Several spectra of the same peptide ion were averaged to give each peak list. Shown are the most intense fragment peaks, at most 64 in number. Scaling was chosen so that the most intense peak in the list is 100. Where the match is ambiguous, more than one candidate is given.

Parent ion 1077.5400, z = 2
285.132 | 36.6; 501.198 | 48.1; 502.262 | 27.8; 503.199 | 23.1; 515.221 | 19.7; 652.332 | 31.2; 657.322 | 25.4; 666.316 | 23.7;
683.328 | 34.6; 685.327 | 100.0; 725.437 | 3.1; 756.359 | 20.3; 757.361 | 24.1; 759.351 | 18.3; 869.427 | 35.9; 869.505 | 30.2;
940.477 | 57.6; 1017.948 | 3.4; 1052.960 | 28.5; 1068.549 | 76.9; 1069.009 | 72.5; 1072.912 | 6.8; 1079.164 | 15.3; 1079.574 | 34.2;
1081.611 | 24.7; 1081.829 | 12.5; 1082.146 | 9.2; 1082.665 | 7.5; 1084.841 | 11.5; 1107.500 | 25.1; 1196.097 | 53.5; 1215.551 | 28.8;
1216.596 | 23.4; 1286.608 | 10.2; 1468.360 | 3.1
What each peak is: 652.332 -> y5; 285.132 -> b2 +HF; 501.198 -> b4 +TD; 685.327 -> b6 +AI; 756.359 -> b7 +A; 940.477 -> b9 +LA; 657.322 -> a6; 1069.009 -> parent-NH3++
Shortlist:
#1 HFTDAIALAPDNHVLYSNR 0.90
Elemental formula: C96H144N28O29 | Calculated monoisotopic mass: 2153.0654 Da | Explained intensity: 39% | Bond coverage: 6 of 18 | Order not fixed by the main ion series: H1-F2, T3-D4, A5-I6, L8-A9, P10-V14, L15-R19

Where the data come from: This sample is of Zea mays origin. Ions fragmented via CID.